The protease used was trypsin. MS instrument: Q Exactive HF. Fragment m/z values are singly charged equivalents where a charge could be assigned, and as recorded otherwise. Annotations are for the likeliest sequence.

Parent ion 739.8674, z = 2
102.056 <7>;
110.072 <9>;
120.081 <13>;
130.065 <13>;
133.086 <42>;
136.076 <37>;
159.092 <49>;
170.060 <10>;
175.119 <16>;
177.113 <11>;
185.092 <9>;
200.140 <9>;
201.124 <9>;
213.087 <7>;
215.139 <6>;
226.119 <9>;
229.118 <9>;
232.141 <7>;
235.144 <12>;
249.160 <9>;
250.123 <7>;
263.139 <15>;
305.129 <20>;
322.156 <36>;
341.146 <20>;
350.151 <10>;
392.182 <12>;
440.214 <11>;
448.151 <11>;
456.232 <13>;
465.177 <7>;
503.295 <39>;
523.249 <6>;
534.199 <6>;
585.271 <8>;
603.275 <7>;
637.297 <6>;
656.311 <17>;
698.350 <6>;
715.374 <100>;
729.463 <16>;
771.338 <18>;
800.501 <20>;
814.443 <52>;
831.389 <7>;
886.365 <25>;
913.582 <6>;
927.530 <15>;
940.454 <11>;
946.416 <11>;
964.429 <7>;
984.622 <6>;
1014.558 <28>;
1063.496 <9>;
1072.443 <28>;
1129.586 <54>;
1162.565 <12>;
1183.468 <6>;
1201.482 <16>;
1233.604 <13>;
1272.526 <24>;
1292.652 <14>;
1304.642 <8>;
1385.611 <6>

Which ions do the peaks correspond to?
136.076 Imm-Y; 159.092 Imm-W; 175.119 y1; 185.092 internal PD-CO; 201.124 internal SI; 213.087 internal PD; 229.118 internal DL; 232.141 y2; 322.156 a2; 350.151 b2; 465.177 b3; 503.295 y5; 534.199 b4-H2O; 698.350 y7-NH3; 715.374 y7; 814.443 y8; 927.530 y9; 1014.558 y10; 1129.586 y11; 1292.652 y12

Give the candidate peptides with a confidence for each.
WYDSIVPDLSAGR (high, 99%)

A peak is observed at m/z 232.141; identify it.
The signal at m/z 232.141 is annotated y2: the last 2 residues (GR), charge 1+.